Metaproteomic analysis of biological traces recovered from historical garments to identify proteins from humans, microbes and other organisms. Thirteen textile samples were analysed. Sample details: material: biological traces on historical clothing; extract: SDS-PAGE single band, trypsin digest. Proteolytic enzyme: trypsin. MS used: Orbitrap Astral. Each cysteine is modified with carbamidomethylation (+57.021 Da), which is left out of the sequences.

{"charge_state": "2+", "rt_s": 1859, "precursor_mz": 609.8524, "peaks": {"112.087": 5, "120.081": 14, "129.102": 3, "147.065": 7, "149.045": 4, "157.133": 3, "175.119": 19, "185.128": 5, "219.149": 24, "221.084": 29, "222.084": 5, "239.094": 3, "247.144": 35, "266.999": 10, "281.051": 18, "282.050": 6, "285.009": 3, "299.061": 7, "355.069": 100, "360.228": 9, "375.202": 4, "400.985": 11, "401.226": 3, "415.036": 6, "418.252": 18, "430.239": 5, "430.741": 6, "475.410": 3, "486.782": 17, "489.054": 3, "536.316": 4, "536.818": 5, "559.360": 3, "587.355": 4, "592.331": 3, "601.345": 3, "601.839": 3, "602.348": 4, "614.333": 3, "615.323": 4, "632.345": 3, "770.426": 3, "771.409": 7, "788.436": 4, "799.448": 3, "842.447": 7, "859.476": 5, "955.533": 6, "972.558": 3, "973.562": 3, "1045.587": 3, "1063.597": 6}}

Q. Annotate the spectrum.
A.
y1 +R: 175.119
y3 +SR: 418.252
y5 +VD: 632.345
y7 +GV: 788.436
y8 +A: 859.476
y8++: 430.239
y9 +L: 972.558
y9++: 486.782
y10++ +V: 536.316
b2 +FV: 247.144
b3 +L: 360.228
b6 +AGV: 587.355
y3-NH3: 401.226
y5-H2O: 614.333
y5-NH3: 615.323
y7-H2O: 770.426
y7-NH3: 771.409
y8-NH3: 842.447
y9-NH3: 955.533
a2: 219.149
a6: 559.360
LA-CO internal: 157.133
LA internal: 185.128
Imm-R-NH3: 112.087
Imm-F: 120.081
y10++ 13C: 536.818
y9 13C: 973.562

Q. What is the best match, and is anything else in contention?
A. FVLAGVVDSRR (99%)